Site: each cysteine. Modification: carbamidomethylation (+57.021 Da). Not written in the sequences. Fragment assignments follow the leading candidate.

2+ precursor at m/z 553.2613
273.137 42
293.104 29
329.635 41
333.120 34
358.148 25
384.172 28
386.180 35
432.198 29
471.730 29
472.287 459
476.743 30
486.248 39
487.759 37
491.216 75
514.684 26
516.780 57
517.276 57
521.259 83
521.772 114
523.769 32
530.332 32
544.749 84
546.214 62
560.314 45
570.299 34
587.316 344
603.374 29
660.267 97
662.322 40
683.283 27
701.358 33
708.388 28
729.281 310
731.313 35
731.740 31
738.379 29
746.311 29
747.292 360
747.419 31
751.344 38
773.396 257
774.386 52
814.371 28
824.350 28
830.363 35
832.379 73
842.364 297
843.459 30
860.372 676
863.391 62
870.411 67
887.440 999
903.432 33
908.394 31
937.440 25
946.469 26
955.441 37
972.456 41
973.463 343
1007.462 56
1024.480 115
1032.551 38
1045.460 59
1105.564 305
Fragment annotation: 472.287: y4+; 587.316: y5+ +D; 773.396: y6+ +W; 887.440: y7+ +N; 333.120: b3+ +AM[Oxidation]N; 830.363: b7+; 570.299: y5-NH3+; 870.411: y7-NH3+; 521.259: prec-CH4SO++; 544.749: prec-NH3++
Proposed sequence: AM[Oxidation]NWDPVTR
Chance of being right: 99%
PTMs: oxidation on M2; Elemental formula: C47H72N14O15S; Monoisotopic mass: 1104.5022 Da; Precursor error: +5.3 ppm; Bonds covered: 5 of 8

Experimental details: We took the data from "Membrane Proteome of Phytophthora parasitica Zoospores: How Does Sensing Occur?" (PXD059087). Species of origin: Phytophthora nicotianae. The sample: material: zoospore flagella membrane fraction; time: zoospore stage; medium: V8 liquid medium, then 2% water agar for 7 days, zoospores released in water; extract: membrane-enriched (Mem-PER), SDS-PAGE gel band in-gel tryptic digest. Protease for the digest: trypsin. Analysis was carried out on timsTOF Pro.